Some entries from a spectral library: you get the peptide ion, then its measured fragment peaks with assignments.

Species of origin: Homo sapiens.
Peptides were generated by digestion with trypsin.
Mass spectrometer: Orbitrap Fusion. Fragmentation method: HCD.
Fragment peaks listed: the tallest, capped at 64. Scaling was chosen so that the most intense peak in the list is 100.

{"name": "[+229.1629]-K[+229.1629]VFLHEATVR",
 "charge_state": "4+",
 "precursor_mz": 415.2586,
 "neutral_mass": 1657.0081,
 "peakList": [[675.415,5],[673.404,9],[672.392,5],[646.362,5],[601.349,5],[587.302,8],[586.367,4],[575.307,14,"y5"],[565.333,5],[558.328,4],[546.350,5],[544.335,5],[536.829,6],[527.375,5],[514.305,6],[505.316,8],[490.319,7],[481.805,9],[473.829,15,"b4 2+"],[473.324,8],[472.953,5],[472.299,10],[459.830,10],[458.262,8],[446.270,10,"y4"],[430.287,8],[418.249,10],[417.285,40,"b3 2+"],[403.287,14],[388.237,7],[387.254,10],[376.275,71],[372.215,5],[367.229,20],[361.210,5],[359.212,11],[358.219,12],[345.197,10],[344.209,6],[343.750,13,"b2 2+"],[343.255,14],[331.217,9],[329.754,5],[322.172,5],[317.201,6],[315.259,9],[301.206,12],[294.216,6,"b1 2+"],[286.148,5],[280.219,7],[248.180,43],[230.169,100,"whole tag"],[229.120,5],[226.270,14],[183.111,14],[176.159,9],[175.157,8],[175.118,48,"y1"],[173.149,7],[173.128,4],[158.092,18,"y1-NH3"],[156.076,8],[136.075,11],[120.080,41,"immonium F"]]}
Estimated confidence: 0.99

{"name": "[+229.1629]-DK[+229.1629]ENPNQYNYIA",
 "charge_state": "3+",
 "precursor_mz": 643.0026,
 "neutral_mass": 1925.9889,
 "peakList": [[1156.630,4,"b6"],[1128.606,3],[945.541,10,"b4"],[788.410,2],[781.402,28,"b9 2+"],[772.887,8,"b9-NH3 2+"],[767.404,5],[759.405,5],[758.892,6],[750.385,2],[724.382,17,"b8 2+"],[716.372,4,"b8-NH3 2+ isotope"],[715.868,3,"b8-NH3 2+"],[710.384,8],[702.367,6],[701.868,5],[634.340,9,"b7-NH3 2+"],[633.841,3,"b7-H2O 2+"],[628.851,28],[628.351,4],[620.856,5],[620.339,2],[587.334,22],[578.820,50,"b6 2+"],[578.319,7],[570.818,2],[570.301,4],[569.948,2],[569.818,2,"b6-H2O 2+"],[564.825,11],[530.312,4],[521.800,9,"b5 2+"],[477.581,2],[473.273,82,"b4 2+"],[472.776,6],[464.761,5,"b4-NH3 2+"],[464.267,3,"b4-H2O 2+"],[459.275,10],[450.760,5],[441.177,5,"internal YNY"],[428.902,7],[424.765,2],[423.562,2],[416.252,13,"b3 2+"],[415.753,2],[402.252,3],[380.541,3],[371.208,3],[345.196,7,"b1"],[343.255,2],[340.160,3,"internal PNQ"],[323.133,3],[278.112,7,"internal YN"],[250.118,4,"internal YN-CO"],[249.159,4],[248.180,2],[247.107,3],[233.091,4],[230.170,13,"whole tag"],[226.265,8],[212.102,9,"internal NP"],[203.139,9,"y2"],[167.081,3],[136.075,100,"immonium Y"]]}
Estimated confidence: 0.99